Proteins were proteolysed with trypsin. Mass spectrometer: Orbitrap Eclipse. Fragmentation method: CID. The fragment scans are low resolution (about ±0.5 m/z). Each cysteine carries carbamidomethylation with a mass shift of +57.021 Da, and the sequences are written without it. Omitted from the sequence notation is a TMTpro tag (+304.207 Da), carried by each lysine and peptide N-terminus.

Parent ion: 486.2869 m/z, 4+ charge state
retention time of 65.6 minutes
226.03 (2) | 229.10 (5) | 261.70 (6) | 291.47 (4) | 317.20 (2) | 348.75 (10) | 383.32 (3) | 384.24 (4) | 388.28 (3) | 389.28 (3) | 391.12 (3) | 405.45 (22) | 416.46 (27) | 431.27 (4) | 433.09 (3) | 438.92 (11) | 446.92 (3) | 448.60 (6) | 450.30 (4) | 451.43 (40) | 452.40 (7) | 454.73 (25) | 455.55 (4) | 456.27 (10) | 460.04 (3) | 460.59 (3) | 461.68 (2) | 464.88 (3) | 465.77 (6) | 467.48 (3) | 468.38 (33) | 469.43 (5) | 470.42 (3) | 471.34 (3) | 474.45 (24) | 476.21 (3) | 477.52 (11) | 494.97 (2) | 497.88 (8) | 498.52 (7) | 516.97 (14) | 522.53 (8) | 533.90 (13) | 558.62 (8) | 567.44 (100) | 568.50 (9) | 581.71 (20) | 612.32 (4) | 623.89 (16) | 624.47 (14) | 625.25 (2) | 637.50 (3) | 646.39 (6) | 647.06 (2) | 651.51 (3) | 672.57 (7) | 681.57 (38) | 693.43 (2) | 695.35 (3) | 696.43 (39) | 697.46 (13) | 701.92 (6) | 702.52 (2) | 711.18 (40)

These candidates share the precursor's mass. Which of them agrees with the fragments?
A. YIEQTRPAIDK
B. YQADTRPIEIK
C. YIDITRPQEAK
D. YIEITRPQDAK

YIDITRPQEAK, option C.

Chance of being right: 0.99
Annotation:
451.43 → y1
522.53 → y2
651.51 → y3
438.92 → y5(2+)
516.97 → y6(2+)
567.44 → y7(2+)
623.89 → y8(2+)
416.46 → y8(3+)
681.57 → y9(2+)
454.73 → y9(3+)
468.38 → b1
696.43 → b3
405.45 → b4(2+)
533.90 → b6(2+)
711.18 → b9(2+)
452.40 → y1 iso1
469.43 → b1 iso1
697.46 → b3 iso1